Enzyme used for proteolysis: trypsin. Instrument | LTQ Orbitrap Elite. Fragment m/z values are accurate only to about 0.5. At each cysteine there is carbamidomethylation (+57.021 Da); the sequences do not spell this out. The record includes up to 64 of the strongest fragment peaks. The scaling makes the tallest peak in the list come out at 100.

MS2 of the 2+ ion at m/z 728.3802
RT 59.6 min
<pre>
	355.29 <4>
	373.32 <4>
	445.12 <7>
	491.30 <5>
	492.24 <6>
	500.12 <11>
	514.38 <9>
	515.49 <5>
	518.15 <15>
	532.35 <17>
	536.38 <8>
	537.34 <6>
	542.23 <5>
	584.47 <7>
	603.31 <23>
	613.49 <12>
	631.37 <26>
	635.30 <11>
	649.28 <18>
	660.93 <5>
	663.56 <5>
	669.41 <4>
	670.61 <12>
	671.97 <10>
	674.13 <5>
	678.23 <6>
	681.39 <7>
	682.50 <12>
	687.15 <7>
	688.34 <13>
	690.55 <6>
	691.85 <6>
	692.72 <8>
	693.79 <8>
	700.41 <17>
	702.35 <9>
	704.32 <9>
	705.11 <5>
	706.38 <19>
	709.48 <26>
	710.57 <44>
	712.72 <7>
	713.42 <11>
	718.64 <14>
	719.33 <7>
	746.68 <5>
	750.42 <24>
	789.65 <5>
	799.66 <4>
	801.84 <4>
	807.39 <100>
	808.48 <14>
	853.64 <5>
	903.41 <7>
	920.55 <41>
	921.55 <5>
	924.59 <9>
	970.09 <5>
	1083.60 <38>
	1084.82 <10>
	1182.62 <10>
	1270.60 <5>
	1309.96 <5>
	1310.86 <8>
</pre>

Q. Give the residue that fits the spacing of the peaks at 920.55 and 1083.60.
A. The observed gap, 163.05, agrees with the residue mass of tyrosine (Y), 163.06.

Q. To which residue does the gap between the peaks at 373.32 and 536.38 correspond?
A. For a gap of 163.06, the match is tyrosine (Y), with residue mass 163.06.

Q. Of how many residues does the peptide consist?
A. 14 residues.

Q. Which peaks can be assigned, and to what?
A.
y8	807.39
y9	920.55
y10	1083.60
b6-18	631.37
y7	750.42
y6	603.31
b7	706.38
b6	649.28
y5	532.35
b5-18	518.15
y8+i	808.48
b7-18	688.34
y12^2	635.30
y11	1182.62
b9	924.59
b5	536.38
y9-17	903.41
precursor-18^2	719.33
y9+i	921.55
y10^2	542.23
b4-18	355.29
b4	373.32

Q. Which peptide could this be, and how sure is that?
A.
#1 SVSVYIGFAEQGAK [99%]

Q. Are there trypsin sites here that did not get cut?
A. No site was missed.

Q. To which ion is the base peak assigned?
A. The m/z 807.39 peak is y8, meaning the last 8 residues (GFAEQGAK), charge 1+.

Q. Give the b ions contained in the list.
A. b4, b5, b6, b7 and b9.

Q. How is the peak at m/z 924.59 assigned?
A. At m/z 924.59 the ion is b9, which denotes the first 9 residues (SVSVYIGFA), charge 1+.